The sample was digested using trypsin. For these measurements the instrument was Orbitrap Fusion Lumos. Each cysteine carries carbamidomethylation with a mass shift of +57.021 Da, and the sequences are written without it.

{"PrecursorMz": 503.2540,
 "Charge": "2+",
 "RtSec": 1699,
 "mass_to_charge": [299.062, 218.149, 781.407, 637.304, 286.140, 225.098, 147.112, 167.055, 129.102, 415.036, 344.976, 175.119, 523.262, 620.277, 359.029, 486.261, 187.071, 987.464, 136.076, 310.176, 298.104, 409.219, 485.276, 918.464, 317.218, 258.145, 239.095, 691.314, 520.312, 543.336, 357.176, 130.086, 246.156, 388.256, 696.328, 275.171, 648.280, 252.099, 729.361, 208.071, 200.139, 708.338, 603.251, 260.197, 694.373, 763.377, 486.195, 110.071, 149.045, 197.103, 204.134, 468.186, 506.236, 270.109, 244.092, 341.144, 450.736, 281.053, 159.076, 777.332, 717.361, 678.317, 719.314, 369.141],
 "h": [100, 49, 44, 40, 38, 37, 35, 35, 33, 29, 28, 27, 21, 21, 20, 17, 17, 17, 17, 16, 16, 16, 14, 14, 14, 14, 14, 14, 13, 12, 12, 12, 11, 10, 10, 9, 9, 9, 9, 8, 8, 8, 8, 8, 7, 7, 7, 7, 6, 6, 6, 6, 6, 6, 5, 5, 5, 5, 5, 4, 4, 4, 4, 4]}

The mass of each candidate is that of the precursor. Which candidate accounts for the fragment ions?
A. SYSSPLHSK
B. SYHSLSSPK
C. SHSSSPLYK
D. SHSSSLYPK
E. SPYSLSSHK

Answer: C
b and y ion matches: 2 for A, 2 for B, 9 for C, 7 for D and 2 for E.

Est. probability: 0.99
Interpreted peaks: 110.071: immonium H; 129.102: y1-18; 130.086: y1-17; 136.076: immonium Y; 147.112: y1; 197.103: a2; 225.098: b2; 310.176: y2; 450.736: y8-18(2+); 468.186: b5-18; 486.195: b5; 520.312: y4; 678.317: b7-18; 694.373: y6; 696.328: b7; 781.407: y7; 918.464: y8